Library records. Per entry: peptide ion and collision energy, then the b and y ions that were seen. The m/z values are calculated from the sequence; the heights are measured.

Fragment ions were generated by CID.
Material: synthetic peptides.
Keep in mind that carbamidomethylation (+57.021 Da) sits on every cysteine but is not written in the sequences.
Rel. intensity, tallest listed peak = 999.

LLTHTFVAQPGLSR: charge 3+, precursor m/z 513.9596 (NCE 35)
227.175 / 10 b2
262.151 / 20 y2
265.158 / 330 y5++
329.188 / 30 y6++
364.706 / 30 y7++
375.235 / 20 y3
406.737 / 50 b7++
414.240 / 10 y8++
432.257 / 90 y4
442.255 / 130 b8++
506.285 / 699 b9++
529.309 / 999 y5
554.811 / 30 b10++
583.322 / 20 b11++
657.368 / 100 y6
713.398 / 40 b6
728.405 / 30 y7
812.466 / 100 b7
883.504 / 50 b8
1011.562 / 120 b9

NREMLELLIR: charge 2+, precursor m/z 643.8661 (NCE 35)
271.151 / 164 b2
288.203 / 65 y2
322.663 / 33 b5++
378.753 / 33 y6++
387.184 / 49 b6++
400.194 / 115 b3
401.287 / 131 y3
443.726 / 82 b7++
444.273 / 82 y7++
500.268 / 131 b8++
508.794 / 344 y8++
514.371 / 999 y4
531.234 / 197 b4
556.810 / 164 b9++
586.845 / 213 y9++
756.498 / 426 y6
773.361 / 770 b6
886.445 / 377 b7
887.538 / 606 y7
999.529 / 508 b8
1016.581 / 475 y8
1112.613 / 524 b9

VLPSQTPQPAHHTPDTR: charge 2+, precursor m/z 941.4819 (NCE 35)
276.167 / 160 y2
488.246 / 110 y4
589.294 / 90 y5
626.351 / 40 b6
628.810 / 30 y11++
679.334 / 30 y12++
726.353 / 140 y6
786.879 / 10 y14++
835.406 / 999 y15++
851.462 / 30 b8
863.412 / 90 y7
891.948 / 50 y16++
934.449 / 10 y8
1019.552 / 20 b10
1031.502 / 210 y9
1156.611 / 100 b11
1256.613 / 290 y11
1293.670 / 90 b12
1357.661 / 60 y12
1394.718 / 180 b13
1606.797 / 210 b15
1669.804 / 10 y15

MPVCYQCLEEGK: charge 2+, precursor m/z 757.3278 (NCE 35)
328.169 / 230 b3
333.177 / 80 y3
462.219 / 90 y4
488.200 / 70 b4
575.304 / 90 y5
593.747 / 70 y9++
643.281 / 130 y10++
651.263 / 60 b5
691.808 / 999 y11++
735.334 / 220 y6
779.321 / 50 b6
863.393 / 180 y7
939.352 / 30 b7
1026.456 / 440 y8
1052.436 / 70 b8
1181.479 / 100 b9
1186.487 / 579 y9
1285.555 / 190 y10
1310.521 / 90 b10
1367.543 / 20 b11
1382.608 / 70 y11